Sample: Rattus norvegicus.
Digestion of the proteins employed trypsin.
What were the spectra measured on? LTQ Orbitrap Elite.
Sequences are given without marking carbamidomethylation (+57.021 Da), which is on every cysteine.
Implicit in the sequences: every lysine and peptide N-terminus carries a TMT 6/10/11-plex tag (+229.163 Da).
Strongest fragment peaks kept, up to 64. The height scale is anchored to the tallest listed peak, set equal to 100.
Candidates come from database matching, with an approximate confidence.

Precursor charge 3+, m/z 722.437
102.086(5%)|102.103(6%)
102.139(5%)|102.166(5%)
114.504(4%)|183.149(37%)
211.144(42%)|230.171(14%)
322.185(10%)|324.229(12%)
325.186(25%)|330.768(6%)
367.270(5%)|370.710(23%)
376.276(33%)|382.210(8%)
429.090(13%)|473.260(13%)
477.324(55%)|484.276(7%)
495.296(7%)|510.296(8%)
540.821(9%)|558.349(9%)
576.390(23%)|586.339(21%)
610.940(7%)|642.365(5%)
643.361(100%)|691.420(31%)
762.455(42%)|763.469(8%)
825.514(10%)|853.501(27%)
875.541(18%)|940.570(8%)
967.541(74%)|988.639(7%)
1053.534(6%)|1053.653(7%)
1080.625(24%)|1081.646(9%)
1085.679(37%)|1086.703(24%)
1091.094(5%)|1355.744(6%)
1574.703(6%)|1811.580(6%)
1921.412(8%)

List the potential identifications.
- EGGLGPLNIPLLADVTK	99%

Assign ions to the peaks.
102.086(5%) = ?|102.103(6%) = ?
102.139(5%) = ?|102.166(5%) = ?
114.504(4%) = ?|183.149(37%) = int(PL-CO)
211.144(42%) = int(PL)|230.171(14%) = whole tag
322.185(10%) = ?|324.229(12%) = int(IPL)
325.186(25%) = int(PLN)|330.768(6%) = ?
367.270(5%) = ?|370.710(23%) = ?
376.276(33%) = y1|382.210(8%) = int(GPLN)
429.090(13%) = ?|473.260(13%) = b3
477.324(55%) = y2|484.276(7%) = ?
495.296(7%) = ?|510.296(8%) = int(PLLAD)
540.821(9%) = ?|558.349(9%) = a4
576.390(23%) = y3|586.339(21%) = b4
610.940(7%) = ?|642.365(5%) = ?
643.361(100%) = b5|691.420(31%) = y4
762.455(42%) = y5|763.469(8%) = ?
825.514(10%) = ?|853.501(27%) = b7
875.541(18%) = y6|940.570(8%) = ?
967.541(74%) = b8|988.639(7%) = ?
1053.534(6%) = ?|1053.653(7%) = ?
1080.625(24%) = b9|1081.646(9%) = ?
1085.679(37%) = y8|1086.703(24%) = ?
1091.094(5%) = ?|1355.744(6%) = ?
1574.703(6%) = ?|1811.580(6%) = ?
1921.412(8%) = ?

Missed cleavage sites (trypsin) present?
No missed sites.

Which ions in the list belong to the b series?
b3, b4, b5, b7, b8 and b9.